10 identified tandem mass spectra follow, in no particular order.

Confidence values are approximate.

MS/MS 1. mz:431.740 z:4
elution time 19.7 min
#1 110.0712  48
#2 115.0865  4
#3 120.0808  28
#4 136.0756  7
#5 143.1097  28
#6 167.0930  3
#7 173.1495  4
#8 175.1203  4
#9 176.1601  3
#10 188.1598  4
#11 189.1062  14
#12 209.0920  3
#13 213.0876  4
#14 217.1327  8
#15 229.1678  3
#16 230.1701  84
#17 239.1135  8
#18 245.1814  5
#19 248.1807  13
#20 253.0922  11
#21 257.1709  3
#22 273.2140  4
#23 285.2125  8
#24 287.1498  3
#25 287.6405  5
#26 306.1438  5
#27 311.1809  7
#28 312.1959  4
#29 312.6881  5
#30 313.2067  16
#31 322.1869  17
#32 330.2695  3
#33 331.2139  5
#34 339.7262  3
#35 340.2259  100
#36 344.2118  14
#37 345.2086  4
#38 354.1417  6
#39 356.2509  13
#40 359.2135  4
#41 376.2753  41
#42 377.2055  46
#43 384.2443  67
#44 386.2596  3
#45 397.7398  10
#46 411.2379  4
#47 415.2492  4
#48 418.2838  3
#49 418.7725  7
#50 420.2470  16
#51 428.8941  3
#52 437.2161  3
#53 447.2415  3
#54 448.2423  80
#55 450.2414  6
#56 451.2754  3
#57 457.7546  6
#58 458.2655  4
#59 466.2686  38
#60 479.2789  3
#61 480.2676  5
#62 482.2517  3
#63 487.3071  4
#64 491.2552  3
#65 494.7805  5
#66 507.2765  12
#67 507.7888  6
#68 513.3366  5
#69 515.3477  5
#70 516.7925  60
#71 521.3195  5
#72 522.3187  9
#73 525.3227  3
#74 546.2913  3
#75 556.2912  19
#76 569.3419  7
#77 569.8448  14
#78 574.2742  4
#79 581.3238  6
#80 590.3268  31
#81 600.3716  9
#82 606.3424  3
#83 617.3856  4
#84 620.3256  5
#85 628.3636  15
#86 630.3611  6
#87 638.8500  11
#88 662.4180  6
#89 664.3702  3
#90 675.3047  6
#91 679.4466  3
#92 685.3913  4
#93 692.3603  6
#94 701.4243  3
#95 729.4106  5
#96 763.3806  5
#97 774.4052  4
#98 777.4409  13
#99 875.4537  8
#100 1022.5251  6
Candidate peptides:
1. [+229.1629]-M[+15.9949]APFTHDFRK[+229.1629]: 99%
Mods: a TMT 6/10/11-plex tag on the N-terminus, oxidation on M1 and a TMT 6/10/11-plex tag on K10
Fragment assignments:
ion	m/z
y3²⁺	340.2259
intact tag	230.1701
b2	448.2423
b2-CH4SO	384.2443
y6²⁺	516.7925
immonium H	110.0712
b1	377.2055
y1	376.2753
y5²⁺	466.2686
y7²⁺	590.3268
immonium F	120.0808
a2	420.2470
b4-CH4SO	628.3636
y4-NH3	777.4409
internal HD	253.0922
y8²⁺	638.8500
y4²⁺	397.7398
internal TH	239.1135
y5³⁺	311.1809
b4	692.3603
y6-H2O²⁺	507.7888
y7-H2O²⁺	581.3238
y5-NH3²⁺	457.7546
internal THD	354.1417
y3-NH3	662.4180
b5-CH4SO	729.4106
y2-NH3	515.3477
a4	664.3702
y3	679.4466

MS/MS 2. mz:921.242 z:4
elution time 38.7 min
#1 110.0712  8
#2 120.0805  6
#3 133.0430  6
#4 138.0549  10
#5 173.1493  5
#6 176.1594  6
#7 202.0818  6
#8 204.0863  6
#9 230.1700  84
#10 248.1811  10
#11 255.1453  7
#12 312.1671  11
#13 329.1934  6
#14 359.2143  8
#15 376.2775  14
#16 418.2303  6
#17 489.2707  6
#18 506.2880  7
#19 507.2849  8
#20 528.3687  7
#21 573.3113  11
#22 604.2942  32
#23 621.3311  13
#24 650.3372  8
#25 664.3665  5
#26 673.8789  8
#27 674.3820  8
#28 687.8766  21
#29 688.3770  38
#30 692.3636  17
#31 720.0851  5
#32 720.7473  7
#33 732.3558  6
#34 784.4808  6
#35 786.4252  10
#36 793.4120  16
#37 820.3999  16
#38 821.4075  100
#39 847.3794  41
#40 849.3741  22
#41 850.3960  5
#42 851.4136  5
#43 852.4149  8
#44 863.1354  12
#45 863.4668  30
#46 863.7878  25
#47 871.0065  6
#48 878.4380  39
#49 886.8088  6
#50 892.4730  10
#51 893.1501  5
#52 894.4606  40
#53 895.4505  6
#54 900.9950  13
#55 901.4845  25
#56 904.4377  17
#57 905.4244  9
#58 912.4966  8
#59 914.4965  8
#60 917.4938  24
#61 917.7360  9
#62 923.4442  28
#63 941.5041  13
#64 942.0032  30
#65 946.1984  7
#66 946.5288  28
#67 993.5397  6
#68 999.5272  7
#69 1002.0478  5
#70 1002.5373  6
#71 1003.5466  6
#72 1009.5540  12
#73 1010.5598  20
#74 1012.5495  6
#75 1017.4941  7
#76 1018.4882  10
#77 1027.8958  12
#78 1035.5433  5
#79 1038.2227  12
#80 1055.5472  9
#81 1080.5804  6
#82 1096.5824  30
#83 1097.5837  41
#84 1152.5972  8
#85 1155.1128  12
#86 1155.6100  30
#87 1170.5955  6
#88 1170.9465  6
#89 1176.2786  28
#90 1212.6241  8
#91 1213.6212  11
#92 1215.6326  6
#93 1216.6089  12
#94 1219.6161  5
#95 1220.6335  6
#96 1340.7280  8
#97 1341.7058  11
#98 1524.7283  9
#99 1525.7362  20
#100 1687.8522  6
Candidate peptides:
1. [+229.1629]-GMADQDGLK[+229.1629]PTIDK[+229.1629]PSEDSPPLEMLGPR: 99%
Mods: a TMT 6/10/11-plex tag on the N-terminus, a TMT 6/10/11-plex tag on K9 and a TMT 6/10/11-plex tag on K14
Fragment assignments:
ion	m/z
intact tag	230.1700
y18-NH3²⁺	1097.5837
b6	847.3794
b4	604.2942
y10	1096.5824
b9²⁺	687.8766
y15²⁺	941.5041
b13²⁺	900.9950
y9	1009.5540
y3-NH3	312.1671
y5	573.3113
b13-NH3²⁺	892.4730
y14	1524.7283
y17²⁺	1055.5472
y8	912.4966
internal GLK[+229.1629]	528.3687
b8	1017.4941
y2-NH3	255.1453
internal PTIDK[+229.1629]	784.4808
y3	329.1934
b2	418.2303
b3	489.2707
b5	732.3558
b14³⁺	720.0851

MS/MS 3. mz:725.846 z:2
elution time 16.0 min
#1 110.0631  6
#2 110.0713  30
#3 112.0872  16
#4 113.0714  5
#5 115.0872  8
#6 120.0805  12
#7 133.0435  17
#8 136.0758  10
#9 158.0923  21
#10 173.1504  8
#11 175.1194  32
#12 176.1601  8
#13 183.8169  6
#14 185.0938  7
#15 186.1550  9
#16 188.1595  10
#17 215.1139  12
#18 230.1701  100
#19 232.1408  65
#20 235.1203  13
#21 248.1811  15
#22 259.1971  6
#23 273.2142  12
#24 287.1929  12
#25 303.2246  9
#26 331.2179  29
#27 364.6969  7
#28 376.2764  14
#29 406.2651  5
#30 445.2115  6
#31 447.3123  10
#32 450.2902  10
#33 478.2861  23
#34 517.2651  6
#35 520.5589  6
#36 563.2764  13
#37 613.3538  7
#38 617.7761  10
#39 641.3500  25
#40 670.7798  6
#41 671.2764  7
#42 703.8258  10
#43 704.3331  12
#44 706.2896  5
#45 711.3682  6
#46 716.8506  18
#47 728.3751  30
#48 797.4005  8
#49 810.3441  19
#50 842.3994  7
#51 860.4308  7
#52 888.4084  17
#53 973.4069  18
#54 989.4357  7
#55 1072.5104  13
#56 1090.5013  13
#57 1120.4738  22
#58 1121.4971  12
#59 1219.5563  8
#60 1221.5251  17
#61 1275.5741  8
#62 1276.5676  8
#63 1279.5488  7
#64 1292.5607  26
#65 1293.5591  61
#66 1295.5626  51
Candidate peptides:
1. [+229.1629]-TFYSC[+57.0215]TTEGR: 99%
Mods: a TMT 6/10/11-plex tag on the N-terminus and carbamidomethylation on C5
Fragment assignments:
ion	m/z
intact tag	230.1701
y2	232.1408
y1	175.1194
b4	728.3751
b1	331.2179
b3	641.3500
b2	478.2861
y9	1120.4738
y1-NH3	158.0923
y7	810.3441
parent-H2O²⁺	716.8506
y8	973.4069
immonium C(cam)	133.0435
b5	888.4084
immonium R-NH3	112.0872
b7	1090.5013
b7-H2O	1072.5104
y5	563.2764
immonium F	120.0805
y2-NH3	215.1139
immonium Y	136.0758
a2	450.2902
a1	303.2246
b9	1276.5676
b8	1219.5563
a3	613.3538
y4-NH3	445.2115
y6-NH3	706.2896

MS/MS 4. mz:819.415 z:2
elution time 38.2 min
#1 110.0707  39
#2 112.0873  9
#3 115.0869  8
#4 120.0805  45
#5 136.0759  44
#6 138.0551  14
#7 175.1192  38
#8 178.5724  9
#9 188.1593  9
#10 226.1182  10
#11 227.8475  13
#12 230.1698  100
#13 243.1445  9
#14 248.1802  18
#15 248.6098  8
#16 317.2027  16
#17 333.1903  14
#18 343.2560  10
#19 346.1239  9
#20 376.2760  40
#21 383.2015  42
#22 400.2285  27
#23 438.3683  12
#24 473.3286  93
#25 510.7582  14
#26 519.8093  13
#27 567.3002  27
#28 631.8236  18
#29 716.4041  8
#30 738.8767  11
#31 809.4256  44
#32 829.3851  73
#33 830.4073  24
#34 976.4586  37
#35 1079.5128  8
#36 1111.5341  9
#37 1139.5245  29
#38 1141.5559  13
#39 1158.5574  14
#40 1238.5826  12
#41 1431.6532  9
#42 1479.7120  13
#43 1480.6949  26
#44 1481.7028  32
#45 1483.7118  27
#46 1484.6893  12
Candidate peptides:
1. [+229.1629]-SYSFDFYVPQR: 99%
Mods: a TMT 6/10/11-plex tag on the N-terminus
Fragment assignments:
ion	m/z
intact tag	230.1698
b5	829.3851
immonium F	120.0805
y6	809.4256
immonium Y	136.0759
y3-NH3	383.2015
y1	175.1192
b6	976.4586
b7	1139.5245
b3	567.3002
y3	400.2285
b1	317.2027
y9	1158.5574
b8	1238.5826
internal PQ	226.1182
a7	1111.5341
immonium R-NH3	112.0873

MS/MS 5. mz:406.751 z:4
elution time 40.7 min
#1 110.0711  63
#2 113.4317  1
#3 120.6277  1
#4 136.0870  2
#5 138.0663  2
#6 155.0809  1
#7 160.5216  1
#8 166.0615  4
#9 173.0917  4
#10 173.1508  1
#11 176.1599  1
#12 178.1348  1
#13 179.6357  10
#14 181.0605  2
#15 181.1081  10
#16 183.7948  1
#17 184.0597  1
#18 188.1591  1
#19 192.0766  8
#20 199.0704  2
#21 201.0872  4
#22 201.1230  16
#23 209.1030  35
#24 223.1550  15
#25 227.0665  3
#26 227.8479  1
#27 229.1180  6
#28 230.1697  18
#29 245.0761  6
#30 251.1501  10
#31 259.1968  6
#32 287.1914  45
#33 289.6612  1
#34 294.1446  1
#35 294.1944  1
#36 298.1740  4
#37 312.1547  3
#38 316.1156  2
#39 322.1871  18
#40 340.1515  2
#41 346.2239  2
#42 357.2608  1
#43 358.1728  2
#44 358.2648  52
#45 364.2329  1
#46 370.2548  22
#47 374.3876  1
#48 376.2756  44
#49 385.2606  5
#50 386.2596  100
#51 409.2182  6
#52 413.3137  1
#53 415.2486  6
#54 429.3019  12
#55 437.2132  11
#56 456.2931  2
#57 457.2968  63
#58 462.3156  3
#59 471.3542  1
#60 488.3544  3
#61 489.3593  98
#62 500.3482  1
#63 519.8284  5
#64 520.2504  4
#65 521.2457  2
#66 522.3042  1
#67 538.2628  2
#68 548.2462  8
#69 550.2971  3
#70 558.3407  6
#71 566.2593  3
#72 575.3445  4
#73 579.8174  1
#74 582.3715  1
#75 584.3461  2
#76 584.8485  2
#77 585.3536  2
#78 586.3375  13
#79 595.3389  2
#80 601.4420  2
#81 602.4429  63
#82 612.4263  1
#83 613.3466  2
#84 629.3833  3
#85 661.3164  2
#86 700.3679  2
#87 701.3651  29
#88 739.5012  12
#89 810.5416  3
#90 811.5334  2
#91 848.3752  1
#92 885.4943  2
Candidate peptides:
1. [+229.1629]-GVAEDIAHILK[+229.1629]: 99%
Mods: a TMT 6/10/11-plex tag on the N-terminus and a TMT 6/10/11-plex tag on K11
Fragment assignments:
ion	m/z
b2	386.2596
y2	489.3593
b3	457.2968
y3	602.4429
immonium H	110.0711
a2	358.2648
b1	287.1914
y1	376.2756
internal AH	209.1030
b5	701.3651
y4²⁺	370.2548
internal IAH	322.1871
intact tag	230.1697
internal DI-CO	201.1230
internal HI-CO	223.1550
b4	586.3375
y4	739.5012
a3	429.3019
internal DIAH	437.2132
internal HI	251.1501
internal AH-CO	181.1081
a1	259.1968
internal ED	245.0761
internal DI	229.1180
a4	558.3407
y7²⁺	519.8284
internal AE-CO	173.0917
internal AE	201.0872
y8-H2O²⁺	575.3445
y5	810.5416
internal ED-H2O	227.0665
y6²⁺	462.3156
internal AED	316.1156
y8²⁺	584.3461
b7	885.4943
internal HIL	364.2329

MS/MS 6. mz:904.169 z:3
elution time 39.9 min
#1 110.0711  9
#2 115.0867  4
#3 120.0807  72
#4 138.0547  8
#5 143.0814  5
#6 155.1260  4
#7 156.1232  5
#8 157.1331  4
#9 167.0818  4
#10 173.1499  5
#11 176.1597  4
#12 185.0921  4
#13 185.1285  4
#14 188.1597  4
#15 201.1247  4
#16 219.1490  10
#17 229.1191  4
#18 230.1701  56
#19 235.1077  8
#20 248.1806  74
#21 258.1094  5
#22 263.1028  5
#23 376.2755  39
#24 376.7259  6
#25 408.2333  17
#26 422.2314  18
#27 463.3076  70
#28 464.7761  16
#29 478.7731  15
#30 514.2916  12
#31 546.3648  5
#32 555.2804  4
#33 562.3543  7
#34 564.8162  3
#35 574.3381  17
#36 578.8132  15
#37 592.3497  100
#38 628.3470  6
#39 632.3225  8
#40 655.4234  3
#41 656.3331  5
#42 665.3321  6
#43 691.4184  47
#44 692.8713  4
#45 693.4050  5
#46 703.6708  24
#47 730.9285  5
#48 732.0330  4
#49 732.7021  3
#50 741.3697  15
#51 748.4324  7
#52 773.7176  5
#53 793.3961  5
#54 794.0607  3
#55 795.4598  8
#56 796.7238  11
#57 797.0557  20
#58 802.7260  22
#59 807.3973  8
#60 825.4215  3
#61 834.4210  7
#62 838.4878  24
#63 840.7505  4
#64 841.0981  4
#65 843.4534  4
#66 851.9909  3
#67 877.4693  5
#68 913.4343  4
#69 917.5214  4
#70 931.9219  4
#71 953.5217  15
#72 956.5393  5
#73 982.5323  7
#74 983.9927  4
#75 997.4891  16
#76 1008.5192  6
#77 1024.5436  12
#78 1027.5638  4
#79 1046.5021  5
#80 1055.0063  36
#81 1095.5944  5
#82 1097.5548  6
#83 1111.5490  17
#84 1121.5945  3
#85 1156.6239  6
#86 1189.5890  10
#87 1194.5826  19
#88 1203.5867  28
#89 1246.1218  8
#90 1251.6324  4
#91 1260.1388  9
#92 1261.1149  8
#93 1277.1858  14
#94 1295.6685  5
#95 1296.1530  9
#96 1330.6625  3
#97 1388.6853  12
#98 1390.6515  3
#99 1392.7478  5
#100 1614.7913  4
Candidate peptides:
1. [+229.1629]-K[+229.1629]EEEK[+229.1629]EELMEWWK[+229.1629]: 90%
Mods: a TMT 6/10/11-plex tag on the N-terminus, a TMT 6/10/11-plex tag on K1, a TMT 6/10/11-plex tag on K5 and a TMT 6/10/11-plex tag on K13
Fragment assignments:
ion	m/z
intact tag	230.1701
y1	376.2755
b4-H2O²⁺	478.7731
b7²⁺	795.4598
y2	562.3543
y3	748.4324
y5	1008.5192
b6²⁺	730.9285
b4-H2O	956.5393
y4	877.4693
b9²⁺	917.5214
b8²⁺	851.9909
y6	1121.5945

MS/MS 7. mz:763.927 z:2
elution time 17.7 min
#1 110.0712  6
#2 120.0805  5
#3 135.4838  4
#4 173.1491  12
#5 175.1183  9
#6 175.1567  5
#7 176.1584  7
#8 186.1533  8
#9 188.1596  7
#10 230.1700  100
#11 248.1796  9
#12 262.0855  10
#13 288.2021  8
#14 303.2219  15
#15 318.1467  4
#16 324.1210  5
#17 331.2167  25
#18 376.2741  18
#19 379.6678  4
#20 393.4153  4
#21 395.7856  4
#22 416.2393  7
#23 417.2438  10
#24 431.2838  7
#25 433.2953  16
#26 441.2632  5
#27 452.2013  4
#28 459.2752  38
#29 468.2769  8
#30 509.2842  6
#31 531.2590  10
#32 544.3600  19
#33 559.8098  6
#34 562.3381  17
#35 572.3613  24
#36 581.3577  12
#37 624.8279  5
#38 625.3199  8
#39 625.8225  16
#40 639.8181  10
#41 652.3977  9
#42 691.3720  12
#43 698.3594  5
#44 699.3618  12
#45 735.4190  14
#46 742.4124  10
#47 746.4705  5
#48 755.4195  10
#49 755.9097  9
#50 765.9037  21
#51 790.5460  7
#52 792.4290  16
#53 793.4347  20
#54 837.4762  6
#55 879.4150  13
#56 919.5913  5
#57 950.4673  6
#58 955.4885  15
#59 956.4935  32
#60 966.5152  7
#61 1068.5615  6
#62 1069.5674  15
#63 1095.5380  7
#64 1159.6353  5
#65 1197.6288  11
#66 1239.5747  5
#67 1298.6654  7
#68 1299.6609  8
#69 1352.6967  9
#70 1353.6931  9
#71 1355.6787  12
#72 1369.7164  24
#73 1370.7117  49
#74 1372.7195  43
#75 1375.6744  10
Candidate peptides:
1. [+229.1629]-TQIYTEEGK[+229.1629]: 99%
Mods: a TMT 6/10/11-plex tag on the N-terminus and a TMT 6/10/11-plex tag on K9
Fragment assignments:
ion	m/z
intact tag	230.1700
b2	459.2752
b1	331.2167
b3	572.3613
a3	544.3600
y1	376.2741
y3	562.3381
y5	792.4290
y2	433.2953
y6	955.4885
a1	303.2219
b4	735.4190
y4	691.3720
a2	431.2838
y7	1068.5615
b2-H2O	441.2632

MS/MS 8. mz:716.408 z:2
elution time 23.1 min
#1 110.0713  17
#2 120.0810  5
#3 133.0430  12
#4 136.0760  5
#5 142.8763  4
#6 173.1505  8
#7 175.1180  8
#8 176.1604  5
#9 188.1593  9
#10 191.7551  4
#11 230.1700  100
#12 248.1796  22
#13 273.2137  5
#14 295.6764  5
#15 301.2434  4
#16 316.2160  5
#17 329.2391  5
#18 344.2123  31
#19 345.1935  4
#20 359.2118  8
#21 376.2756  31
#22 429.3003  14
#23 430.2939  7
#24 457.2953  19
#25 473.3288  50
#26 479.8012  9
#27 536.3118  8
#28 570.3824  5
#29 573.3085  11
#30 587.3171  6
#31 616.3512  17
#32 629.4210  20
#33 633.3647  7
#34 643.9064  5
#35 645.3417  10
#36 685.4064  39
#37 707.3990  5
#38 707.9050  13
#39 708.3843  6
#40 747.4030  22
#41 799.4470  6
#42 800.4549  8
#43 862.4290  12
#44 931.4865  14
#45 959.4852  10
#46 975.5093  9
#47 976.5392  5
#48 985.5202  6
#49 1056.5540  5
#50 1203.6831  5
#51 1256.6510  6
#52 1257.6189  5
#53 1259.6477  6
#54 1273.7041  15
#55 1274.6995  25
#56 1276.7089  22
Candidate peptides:
1. [+229.1629]-NILDNC[+57.0215]PK[+229.1629]: 99%
Mods: a TMT 6/10/11-plex tag on the N-terminus, carbamidomethylation on C6 and a TMT 6/10/11-plex tag on K8
Fragment assignments:
ion	m/z
intact tag	230.1700
y2	473.3288
b4	685.4064
y1	376.2756
b1	344.2123
y4	747.4030
b2	457.2953
a6	931.4865
a2	429.3003
immonium C(cam)	133.0430
y5	862.4290
b6	959.4852
y6	975.5093
y3	633.3647
b5	799.4470
b3	570.3824
a1	316.2160
parent-H2O²⁺	707.3990

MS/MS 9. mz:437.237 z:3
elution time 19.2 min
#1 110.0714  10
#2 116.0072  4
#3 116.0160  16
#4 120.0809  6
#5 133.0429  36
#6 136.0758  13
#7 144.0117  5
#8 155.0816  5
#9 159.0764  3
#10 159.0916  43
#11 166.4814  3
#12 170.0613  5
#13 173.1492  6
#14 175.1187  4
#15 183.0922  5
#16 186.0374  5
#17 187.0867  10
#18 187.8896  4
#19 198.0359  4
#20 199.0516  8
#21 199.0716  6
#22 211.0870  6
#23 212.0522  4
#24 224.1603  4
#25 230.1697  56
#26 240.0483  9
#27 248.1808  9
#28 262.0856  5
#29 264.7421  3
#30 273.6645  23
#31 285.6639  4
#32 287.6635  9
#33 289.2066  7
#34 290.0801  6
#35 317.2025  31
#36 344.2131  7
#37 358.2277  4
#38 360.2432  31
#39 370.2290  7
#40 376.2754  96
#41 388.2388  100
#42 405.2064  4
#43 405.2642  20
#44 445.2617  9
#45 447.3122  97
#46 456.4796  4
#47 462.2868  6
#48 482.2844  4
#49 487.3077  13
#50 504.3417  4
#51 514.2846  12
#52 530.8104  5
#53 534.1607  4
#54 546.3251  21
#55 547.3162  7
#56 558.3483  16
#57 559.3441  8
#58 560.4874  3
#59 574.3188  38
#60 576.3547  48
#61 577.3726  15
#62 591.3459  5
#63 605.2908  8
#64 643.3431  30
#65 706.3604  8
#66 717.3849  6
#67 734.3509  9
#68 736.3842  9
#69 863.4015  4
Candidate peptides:
1. [+229.1629]-SAWC[+57.0215]EAK[+229.1629]: 99%
Mods: a TMT 6/10/11-plex tag on the N-terminus, carbamidomethylation on C4 and a TMT 6/10/11-plex tag on K7
Fragment assignments:
ion	m/z
b2	388.2388
y2	447.3122
y1	376.2754
intact tag	230.1697
y3	576.3547
immonium W	159.0916
b3	574.3188
immonium C(cam)	133.0429
a2	360.2432
b1	317.2025
a3	546.3251
y3-H2O	558.3483
y4	736.3842
b4	734.3509
a1	289.2066
b2-H2O	370.2290
internal C[+57.0215]E	290.0801
internal C[+57.0215]E-CO	262.0856
y2²⁺	224.1603

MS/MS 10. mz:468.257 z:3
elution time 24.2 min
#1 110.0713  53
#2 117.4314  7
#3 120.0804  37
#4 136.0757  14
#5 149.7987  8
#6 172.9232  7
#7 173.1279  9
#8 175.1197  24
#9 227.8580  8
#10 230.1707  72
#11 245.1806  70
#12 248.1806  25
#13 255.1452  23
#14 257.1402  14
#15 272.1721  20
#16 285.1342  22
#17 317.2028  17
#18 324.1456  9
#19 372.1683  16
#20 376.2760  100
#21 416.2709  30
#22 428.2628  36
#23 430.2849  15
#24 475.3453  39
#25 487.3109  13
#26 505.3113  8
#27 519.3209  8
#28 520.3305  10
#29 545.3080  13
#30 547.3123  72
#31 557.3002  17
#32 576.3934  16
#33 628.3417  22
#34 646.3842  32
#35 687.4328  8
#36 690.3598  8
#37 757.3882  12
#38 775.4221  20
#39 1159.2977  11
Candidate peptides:
1. [+229.1629]-SVMVEAEGVPR: 99%
Mods: a TMT 6/10/11-plex tag on the N-terminus
Fragment assignments:
ion	m/z
b3	547.3123
intact tag	230.1707
y4	428.2628
b4	646.3842
b2	416.2709
y1	175.1197
y2-NH3	255.1452
y6	628.3417
b5	775.4221
y2	272.1721
y5	557.3002
b1	317.2028
y7	757.3882
a3	519.3209

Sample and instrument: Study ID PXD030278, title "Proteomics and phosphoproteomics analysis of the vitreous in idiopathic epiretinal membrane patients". Derived from Homo sapiens. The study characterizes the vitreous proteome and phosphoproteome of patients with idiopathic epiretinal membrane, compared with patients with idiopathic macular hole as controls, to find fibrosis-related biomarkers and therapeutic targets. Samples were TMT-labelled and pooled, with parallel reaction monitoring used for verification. The protease used was trypsin. The mass spectrometer used was Orbitrap Exploris 480, with HCD as the fragmentation method.